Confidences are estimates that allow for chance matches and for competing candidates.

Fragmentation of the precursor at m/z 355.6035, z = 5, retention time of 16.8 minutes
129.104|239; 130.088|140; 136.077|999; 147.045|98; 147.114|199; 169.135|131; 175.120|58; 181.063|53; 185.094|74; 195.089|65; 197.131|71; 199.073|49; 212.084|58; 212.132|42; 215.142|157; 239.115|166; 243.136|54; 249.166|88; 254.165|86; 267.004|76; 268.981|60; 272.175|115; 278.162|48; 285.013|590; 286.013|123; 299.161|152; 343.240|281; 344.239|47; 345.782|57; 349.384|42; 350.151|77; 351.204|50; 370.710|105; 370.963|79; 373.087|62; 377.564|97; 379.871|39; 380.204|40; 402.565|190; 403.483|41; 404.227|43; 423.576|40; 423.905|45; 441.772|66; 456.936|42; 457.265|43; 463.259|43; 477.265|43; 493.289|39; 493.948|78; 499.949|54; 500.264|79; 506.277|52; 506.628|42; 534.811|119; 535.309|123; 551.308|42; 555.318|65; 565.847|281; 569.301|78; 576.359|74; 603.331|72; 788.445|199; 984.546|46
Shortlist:
* YLETHPRPPKPDPVK, 90%
Modified residues: none; Precursor error: +13.4 ppm; Intensity explained: 36%; Backbone bonds with an ion: 6 of 14; Protein match: Metastasis-associated protein MTA1 (MTA1, Q13330); Position in protein: 540-554; Species: Homo sapiens; Order taken from the database: Y1-L2, T4-H5, P6-K10, P11-D12, P13-V14
Explained peaks:
* 129.104 = y1-H2O
* 130.088 = y1-NH3
* 136.077 = Y immonium
* 147.114 = y1
* 249.166 = a2
* 278.162 = y5++
* 343.240 = y3
* 377.564 = y10+++
* 456.936 = y12+++
* 499.949 = y13+++
* 555.318 = y5
* 565.847 = y10++

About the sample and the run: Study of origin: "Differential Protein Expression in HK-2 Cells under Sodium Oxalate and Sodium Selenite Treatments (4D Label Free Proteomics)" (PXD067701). The sample material stems from Homo sapiens. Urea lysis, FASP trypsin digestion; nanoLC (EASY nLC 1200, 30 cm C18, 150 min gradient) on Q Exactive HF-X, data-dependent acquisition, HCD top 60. Recorded for this sample: strain: HK-2; material: cells. Digestion: trypsin. The technique used to fragment the peptides was HCD.